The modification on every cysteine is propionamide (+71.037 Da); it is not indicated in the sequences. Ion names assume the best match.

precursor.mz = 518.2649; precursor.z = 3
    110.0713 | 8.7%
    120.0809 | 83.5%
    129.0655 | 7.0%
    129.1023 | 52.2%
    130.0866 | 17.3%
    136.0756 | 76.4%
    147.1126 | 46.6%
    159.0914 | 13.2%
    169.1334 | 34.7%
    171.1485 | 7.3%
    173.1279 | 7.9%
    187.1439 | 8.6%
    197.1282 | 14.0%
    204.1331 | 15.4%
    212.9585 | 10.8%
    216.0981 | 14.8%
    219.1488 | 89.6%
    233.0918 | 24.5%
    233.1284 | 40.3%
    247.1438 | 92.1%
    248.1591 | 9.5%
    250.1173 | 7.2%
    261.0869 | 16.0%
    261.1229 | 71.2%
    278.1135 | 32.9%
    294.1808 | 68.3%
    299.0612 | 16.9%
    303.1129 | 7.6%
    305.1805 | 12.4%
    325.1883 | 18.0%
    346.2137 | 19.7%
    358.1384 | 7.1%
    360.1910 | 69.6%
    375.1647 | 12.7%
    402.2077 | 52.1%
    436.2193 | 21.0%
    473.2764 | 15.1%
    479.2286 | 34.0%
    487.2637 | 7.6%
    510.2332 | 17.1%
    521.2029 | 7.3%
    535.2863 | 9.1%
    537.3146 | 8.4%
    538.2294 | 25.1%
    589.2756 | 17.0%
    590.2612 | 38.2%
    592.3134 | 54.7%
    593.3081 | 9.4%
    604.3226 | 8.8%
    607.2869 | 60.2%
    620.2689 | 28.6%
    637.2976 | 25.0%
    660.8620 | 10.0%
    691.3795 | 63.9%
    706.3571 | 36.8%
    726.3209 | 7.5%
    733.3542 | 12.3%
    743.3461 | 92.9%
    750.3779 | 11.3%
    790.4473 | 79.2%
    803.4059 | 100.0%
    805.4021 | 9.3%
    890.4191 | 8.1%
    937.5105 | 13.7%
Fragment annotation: {"147.1126": "y1", "204.1331": "y2", "305.1805": "y3", "479.2286": "y4", "607.2869": "y5", "706.3571": "y6", "803.4059": "y7", "402.2077": "y7++", "278.1135": "b2", "375.1647": "b3", "538.2294": "b4", "637.2976": "b5", "750.3779": "b6", "129.1023": "y1-H2O", "130.0866": "y1-NH3", "589.2756": "y5-H2O", "590.2612": "y5-NH3", "261.0869": "b2-NH3", "358.1384": "b3-NH3", "521.2029": "b4-NH3", "620.2689": "b5-NH3", "733.3542": "b6-NH3", "250.1173": "a2", "510.2332": "a4", "325.1883": "internal-PVQ", "360.1910": "internal-PYV", "473.2764": "internal-PYVL", "136.0756": "imm. Y"}
Possible peptides:
1. YNPYVLPVQCTGK, probability 0.99
Chemical formula: C71H109N17O20S
Precursor error: -1.7 ppm
Intensity explained: 45%
Bond coverage: 11 of 12
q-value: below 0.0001
Protein's organism: Bos taurus
Residues the ladder does not order: Y1-N2
Another precursor seems to contribute: VFVVGVGMTK [z=2] - b2 247.1438, y2 248.1591, b3 346.2137, y4 436.2193, y6 592.3134, y7 691.3795, y8 790.4473, y9 937.5105

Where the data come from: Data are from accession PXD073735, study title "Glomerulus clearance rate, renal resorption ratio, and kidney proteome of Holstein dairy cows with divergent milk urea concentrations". The sample was obtained from Bos taurus. Conditions of this sample: strain: German Holstein; material: kidney cortex and medulla; medium: total mixed ration, 15% crude protein. Cleaved with trypsin. Mass spectrometer used: Q Exactive HF.